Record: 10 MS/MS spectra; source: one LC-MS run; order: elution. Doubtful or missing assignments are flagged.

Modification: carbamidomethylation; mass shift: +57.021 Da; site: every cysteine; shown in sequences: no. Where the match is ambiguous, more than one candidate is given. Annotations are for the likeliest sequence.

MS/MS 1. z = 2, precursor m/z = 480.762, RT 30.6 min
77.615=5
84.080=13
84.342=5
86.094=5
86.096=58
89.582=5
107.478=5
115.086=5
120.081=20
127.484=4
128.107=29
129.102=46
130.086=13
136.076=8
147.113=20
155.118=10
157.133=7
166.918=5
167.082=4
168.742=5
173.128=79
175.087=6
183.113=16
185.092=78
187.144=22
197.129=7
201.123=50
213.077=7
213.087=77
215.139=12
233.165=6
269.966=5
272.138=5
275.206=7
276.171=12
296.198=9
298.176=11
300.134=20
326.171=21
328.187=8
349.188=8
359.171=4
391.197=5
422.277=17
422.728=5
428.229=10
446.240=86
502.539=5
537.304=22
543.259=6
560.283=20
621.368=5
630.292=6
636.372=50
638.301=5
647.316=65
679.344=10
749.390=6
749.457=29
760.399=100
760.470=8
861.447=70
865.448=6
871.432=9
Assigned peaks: none
Peptide matches: unidentified

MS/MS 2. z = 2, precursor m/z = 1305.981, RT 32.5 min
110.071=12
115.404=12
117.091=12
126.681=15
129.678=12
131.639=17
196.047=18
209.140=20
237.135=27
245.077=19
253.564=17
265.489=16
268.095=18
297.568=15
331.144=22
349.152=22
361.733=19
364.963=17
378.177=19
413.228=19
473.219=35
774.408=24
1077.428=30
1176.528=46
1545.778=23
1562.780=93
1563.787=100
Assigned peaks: none
Peptide matches: unassigned

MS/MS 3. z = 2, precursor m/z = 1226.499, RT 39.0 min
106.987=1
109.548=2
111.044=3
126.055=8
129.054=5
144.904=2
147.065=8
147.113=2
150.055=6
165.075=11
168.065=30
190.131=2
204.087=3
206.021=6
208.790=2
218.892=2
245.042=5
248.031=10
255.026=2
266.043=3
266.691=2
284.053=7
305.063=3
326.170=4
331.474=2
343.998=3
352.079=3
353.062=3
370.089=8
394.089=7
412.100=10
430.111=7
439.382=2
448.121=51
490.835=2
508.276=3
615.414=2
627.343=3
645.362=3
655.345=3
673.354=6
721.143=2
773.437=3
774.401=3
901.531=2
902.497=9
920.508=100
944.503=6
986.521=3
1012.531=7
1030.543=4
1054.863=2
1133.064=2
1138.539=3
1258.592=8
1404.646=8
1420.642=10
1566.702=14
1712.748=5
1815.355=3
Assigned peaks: none
Peptide matches: unidentified

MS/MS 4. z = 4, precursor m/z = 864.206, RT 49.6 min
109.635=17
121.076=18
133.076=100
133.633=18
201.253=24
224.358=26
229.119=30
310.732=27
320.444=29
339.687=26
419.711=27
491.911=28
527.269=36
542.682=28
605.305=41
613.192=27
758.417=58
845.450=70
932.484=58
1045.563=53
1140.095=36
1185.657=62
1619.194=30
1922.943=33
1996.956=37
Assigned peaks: none
Peptide matches: none found

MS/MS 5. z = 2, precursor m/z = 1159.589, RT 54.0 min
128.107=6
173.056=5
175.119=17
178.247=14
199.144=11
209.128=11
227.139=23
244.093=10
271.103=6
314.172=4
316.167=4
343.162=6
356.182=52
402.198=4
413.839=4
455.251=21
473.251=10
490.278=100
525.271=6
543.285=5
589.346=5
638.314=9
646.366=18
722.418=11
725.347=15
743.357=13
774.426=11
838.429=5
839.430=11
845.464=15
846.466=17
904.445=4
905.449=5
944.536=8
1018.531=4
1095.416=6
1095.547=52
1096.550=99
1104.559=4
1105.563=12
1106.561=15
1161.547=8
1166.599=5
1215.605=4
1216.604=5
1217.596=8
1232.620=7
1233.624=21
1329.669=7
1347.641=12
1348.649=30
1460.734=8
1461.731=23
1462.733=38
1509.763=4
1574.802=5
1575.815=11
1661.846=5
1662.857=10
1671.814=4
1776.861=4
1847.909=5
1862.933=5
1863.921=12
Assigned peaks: none
Peptide matches: no reliable match

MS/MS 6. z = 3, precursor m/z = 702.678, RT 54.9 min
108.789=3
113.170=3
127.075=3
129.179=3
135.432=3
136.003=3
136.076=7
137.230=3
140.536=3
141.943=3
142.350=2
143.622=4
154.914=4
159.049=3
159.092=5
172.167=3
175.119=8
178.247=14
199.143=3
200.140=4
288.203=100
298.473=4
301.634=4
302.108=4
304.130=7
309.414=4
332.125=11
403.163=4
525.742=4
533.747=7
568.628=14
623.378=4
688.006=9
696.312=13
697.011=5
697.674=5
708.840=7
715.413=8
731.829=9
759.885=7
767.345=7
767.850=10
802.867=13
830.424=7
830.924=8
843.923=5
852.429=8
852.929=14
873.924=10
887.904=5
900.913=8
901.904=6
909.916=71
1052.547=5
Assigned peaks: none
Peptide matches: no peptide assigned

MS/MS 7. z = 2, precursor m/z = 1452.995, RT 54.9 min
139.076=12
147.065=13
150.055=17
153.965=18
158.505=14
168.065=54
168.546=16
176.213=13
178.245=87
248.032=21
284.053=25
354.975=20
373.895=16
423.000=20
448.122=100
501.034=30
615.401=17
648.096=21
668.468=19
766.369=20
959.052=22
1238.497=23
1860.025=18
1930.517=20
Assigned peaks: none
Peptide matches: not identified

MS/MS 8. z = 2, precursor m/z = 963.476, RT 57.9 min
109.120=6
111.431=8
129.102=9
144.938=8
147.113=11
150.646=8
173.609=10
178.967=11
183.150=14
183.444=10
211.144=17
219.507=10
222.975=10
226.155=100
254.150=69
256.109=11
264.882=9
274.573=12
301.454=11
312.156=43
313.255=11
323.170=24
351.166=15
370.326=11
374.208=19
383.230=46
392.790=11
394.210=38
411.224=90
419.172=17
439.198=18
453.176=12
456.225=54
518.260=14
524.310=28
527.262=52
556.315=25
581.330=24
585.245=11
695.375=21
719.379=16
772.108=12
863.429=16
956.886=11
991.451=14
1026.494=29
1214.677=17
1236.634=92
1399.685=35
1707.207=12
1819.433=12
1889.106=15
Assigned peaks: none
Peptide matches: unknown

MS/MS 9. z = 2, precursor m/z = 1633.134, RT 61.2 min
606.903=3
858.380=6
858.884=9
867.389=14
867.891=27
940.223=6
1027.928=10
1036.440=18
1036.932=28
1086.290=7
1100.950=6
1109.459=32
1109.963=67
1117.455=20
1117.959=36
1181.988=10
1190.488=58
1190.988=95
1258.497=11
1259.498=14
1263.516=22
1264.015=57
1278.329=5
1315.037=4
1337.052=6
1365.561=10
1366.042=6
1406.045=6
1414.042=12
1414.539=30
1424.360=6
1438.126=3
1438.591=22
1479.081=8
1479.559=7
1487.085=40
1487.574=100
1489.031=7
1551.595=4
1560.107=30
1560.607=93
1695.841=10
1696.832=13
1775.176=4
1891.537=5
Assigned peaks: none
Peptide matches: no reliable match

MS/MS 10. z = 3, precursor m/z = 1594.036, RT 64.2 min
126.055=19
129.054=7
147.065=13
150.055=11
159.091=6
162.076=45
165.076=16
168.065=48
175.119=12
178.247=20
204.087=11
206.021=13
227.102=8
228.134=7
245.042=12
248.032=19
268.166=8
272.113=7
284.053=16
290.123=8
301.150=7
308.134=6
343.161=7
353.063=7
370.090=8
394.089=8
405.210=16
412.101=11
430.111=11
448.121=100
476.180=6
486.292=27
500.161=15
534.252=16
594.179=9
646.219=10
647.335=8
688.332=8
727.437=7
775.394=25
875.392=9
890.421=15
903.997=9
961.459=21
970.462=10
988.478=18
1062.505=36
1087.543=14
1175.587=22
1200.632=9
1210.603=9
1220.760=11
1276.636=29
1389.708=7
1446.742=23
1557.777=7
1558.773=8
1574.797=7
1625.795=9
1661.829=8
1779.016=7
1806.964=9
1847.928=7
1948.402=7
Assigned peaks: none
Peptide matches: unassigned

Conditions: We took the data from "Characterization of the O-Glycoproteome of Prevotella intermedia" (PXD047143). Sample organism: Prevotella intermedia ATCC 25611 = DSM 20706. Recorded for this sample: strain: ATCC 25611. Digest: trypsin. Measured on Orbitrap Fusion Lumos.